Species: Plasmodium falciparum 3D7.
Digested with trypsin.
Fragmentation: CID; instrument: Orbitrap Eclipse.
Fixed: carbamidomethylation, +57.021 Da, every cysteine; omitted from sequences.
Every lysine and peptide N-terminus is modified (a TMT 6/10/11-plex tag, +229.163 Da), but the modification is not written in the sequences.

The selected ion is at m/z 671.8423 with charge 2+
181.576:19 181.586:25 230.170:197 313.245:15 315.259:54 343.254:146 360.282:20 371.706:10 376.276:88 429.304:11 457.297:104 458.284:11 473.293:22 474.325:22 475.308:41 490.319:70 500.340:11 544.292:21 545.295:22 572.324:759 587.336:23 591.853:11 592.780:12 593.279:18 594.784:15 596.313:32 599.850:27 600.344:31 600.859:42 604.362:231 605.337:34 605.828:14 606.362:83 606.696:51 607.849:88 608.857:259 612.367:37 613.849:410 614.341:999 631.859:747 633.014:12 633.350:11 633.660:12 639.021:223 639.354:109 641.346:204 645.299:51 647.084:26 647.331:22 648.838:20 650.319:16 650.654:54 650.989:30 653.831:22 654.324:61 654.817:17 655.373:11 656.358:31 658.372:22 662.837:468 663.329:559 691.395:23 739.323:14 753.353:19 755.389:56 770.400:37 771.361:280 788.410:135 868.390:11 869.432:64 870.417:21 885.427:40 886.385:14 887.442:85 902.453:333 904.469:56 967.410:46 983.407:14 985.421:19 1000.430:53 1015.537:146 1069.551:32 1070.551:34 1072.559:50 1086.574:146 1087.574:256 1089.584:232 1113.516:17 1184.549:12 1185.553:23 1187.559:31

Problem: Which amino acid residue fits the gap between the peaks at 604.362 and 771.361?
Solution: The residue mass of serine (S) with phosphorylation is 166.998, which matches the gap of 166.999.

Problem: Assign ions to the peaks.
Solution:
376.276 → y1 +K
490.319 → y2 +N
604.362 → y3 +N
771.361 → y4 +S(ph)
886.385 → y5 +D
1000.430 → y6 +N
343.254 → b1 +L
457.297 → b2 +N
572.324 → b3 +D
739.323 → b4 +S(ph)
967.410 → b6 +NN
473.293 → y2-NH3
587.336 → y3-NH3
753.353 → y4-H2O
788.410 → y5-H3PO4
902.453 → y6-H3PO4
983.407 → y6-NH3
641.346 → b4-H3PO4
755.389 → b5-H3PO4
869.432 → b6-H3PO4
315.259 → a1
429.304 → a2
662.837 → prec-H2O++
663.329 → prec-NH3++
230.170 → whole tag

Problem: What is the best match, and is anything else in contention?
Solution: LNDS(ph)NNK - 95%

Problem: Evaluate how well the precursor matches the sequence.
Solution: Against the calculated m/z of 671.8420, the error is +0.4 ppm.

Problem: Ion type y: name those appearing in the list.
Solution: y1, y2, y3, y4, y5 and y6.

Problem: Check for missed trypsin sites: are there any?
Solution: No site was missed.